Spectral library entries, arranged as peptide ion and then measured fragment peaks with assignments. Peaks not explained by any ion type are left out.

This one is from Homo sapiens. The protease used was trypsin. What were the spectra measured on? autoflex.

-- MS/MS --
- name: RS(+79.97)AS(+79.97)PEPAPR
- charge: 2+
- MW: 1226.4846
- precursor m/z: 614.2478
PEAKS
324.1065:1.9 b2; 343.2129:2.3 y3; 345.6313:2.3 b6-H3PO4^2; 440.2587:8.8 y4; 464.1614:16.4 b4-H3PO4
561.2242:1.6 b5-H3PO4; 565.2591:100.0 precursor-H3PO4^2; 605.2375:1.3 precursor-H2O^2; 605.7322:2.8 precursor-NH3^2; 666.3571:20.4 y6
690.2563:2.8 b6-H3PO4; 788.2404:8.4 b6; 806.4109:1.3 y8-H3PO4; 858.3422:4.5 b8-H3PO4; 885.2857:1.2 b7
956.3139:5.3 b8
Reliability: 0.99

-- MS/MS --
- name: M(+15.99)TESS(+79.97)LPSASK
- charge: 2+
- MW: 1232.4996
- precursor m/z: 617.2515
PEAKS
392.2159:30.5 y4; 401.1628:10.9 b4-CH4SO; 471.2475:13.3 y5-H2O; 489.2663:100.0 y5; 534.7347:12.3 y10-H2O^2
602.3541:20.7 y6; 608.2425:37.5 precursor-H2O^2; 608.7531:25.2 precursor-NH3^2; 671.3685:36.0 y7-H3PO4; 745.2410:10.2 b6
758.3976:45.7 y8-H3PO4; 769.3455:18.7 y7; 831.3458:9.7 b8-H3PO4; 856.3781:25.9 y8; 887.4402:30.3 y9-H3PO4
967.4021:23.7 y9-H2O
Reliability: 0.95